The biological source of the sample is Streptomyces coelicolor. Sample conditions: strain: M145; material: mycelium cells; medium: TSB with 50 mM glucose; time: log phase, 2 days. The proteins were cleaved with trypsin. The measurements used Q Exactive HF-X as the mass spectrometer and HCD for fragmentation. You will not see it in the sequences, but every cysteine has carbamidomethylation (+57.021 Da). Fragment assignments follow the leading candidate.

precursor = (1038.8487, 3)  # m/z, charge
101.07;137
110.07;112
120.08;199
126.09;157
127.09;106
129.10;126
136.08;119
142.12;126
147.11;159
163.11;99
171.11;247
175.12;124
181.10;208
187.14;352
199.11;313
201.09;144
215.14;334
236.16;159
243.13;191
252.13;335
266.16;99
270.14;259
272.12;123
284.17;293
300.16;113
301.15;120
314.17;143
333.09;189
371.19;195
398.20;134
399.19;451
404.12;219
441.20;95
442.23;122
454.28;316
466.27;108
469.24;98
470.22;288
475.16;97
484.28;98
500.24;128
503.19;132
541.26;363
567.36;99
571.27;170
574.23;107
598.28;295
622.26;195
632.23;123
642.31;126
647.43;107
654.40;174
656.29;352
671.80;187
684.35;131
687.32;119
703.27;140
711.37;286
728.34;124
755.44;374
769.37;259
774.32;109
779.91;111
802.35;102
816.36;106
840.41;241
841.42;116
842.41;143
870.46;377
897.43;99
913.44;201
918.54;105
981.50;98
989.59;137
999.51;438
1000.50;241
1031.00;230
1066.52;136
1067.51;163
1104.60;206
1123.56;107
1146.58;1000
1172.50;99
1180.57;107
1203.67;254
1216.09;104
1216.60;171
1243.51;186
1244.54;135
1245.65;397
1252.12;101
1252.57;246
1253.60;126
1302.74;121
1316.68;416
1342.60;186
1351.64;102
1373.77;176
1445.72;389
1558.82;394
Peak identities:
  147.11 y1+ +K
  284.17 y2+ +H
  454.28 y3+ +K[Acetyl]
  567.36 y4+ +L
  654.40 y5+ +S
  755.44 y6+ +T
  870.46 y7+ +D
  999.51 y8+ +E
  1146.58 y9+ +F
  1245.65 y10+ +V
  1316.68 y11+ +A
  1445.72 y12+ +E
  1558.82 y13+ +I
  779.91 y13++
  1031.00 y18++
  1066.52 y19++ +A
  1180.57 y21++ +DL
  1216.09 y22++ +A
  1351.64 y25++ +AEA
  215.14 b2+ +IT
  484.28 b5+ +PTA
  684.35 b7+ +EA
  129.10 y1-H2O+
  266.16 y2-H2O+
  981.50 y8-H2O+
  466.27 b5-H2O+
  1253.60 b13-H2O+
  187.14 a2+
  252.13 internal PTA-H2O
  270.14 internal PTA
  272.12 internal AEA
  300.16 internal TPT
  314.17 internal IEA
  333.09 internal GCD
  371.19 internal TPTA
  399.19 internal PTAE
  404.12 internal AGCD
  470.22 internal PTAEA
  541.26 internal PTAEAA
  110.07 immonium H
  120.08 immonium F
  126.09 immonium K(ac)-NH3
  1216.60 y22++ isotope
Possible peptides:
1. ITPTAEAADLAGCDAVIEAVFEDTSLK[Acetyl]HK 99%
Modifications: acetylation on K27 | Chemical formula: C135H216N34O48S | Precursor error: +0.5 ppm | Share of listed intensity explained: 53% | Precursor neutral mass: 3113.524 Da | Order not fixed by the main ion series: I1-T2, P3-T4, E6-A7, D9-L10, G12-V16